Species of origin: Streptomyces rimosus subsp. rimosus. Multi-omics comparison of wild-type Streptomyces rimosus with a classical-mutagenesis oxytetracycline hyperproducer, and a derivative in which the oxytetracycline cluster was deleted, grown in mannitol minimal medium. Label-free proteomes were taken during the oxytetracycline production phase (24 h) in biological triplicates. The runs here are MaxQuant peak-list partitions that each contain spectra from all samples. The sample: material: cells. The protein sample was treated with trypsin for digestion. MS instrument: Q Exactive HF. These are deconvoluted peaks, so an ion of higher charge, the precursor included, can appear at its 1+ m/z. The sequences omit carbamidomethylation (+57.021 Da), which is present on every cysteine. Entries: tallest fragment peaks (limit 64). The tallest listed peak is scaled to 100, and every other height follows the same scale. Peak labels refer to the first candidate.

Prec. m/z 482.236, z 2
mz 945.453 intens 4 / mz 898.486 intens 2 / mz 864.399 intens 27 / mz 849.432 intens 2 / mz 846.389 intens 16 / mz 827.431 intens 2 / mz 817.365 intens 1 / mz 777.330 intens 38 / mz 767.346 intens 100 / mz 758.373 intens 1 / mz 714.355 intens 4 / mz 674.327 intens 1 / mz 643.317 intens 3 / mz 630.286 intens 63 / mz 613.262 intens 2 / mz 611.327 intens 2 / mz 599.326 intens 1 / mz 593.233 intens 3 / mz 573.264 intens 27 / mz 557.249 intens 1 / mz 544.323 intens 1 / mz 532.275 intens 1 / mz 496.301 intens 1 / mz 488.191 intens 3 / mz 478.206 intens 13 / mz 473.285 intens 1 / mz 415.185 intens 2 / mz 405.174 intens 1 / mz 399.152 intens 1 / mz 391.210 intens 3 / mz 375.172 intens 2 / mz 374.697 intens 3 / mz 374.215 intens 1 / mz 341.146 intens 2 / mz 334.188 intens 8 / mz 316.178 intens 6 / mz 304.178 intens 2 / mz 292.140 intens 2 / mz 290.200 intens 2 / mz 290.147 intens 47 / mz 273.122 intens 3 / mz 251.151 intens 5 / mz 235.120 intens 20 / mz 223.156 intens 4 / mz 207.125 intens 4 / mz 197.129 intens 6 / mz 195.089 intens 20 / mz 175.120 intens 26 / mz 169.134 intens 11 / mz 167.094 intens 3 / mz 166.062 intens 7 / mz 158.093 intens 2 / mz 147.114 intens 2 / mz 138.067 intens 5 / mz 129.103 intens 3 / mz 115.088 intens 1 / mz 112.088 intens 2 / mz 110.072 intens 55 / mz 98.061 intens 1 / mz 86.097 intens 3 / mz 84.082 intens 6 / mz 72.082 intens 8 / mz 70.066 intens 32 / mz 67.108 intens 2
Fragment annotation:
| m/z | ion |
|---|---|
| 175.120 | y1 |
| 290.147 | y2 |
| 405.174 | y3 |
| 573.264 | y5 |
| 630.286 | y6 |
| 767.346 | y7 |
| 864.399 | y8 |
| 197.129 | b2 |
| 334.188 | b3 |
| 391.210 | b4 |
| 674.327 | b7 |
| 158.093 | y1-NH3 |
| 273.122 | y2-NH3 |
| 613.262 | y6-NH3 |
| 375.172 | y7-H2O(2+) |
| 846.389 | y8-H2O |
| 316.178 | b3-H2O |
| 169.134 | a2 |
| 167.094 | internal-HG-CO |
| 195.089 | internal-HG |
| 207.125 | internal-PH-CO |
| 235.120 | internal-PH |
| 292.140 | internal-PHG |
| 341.146 | internal-GPAD |
| 399.152 | internal-PADD |
| 70.066 | Imm-P |
| 72.082 | Imm-V |
| 110.072 | Imm-H |
| 112.088 | Imm-R-NH3 |
Assignment: VPHGPADDR
Confidence: almost certain, 99%
Not ruled out: n/a
Calculated monoisotopic mass: 962.4570 Da; Share of listed intensity explained: 79%; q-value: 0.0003; From protein: Formaldehyde dismutase (fdm1, A0ABY3YVS7); Protein positions: 148-156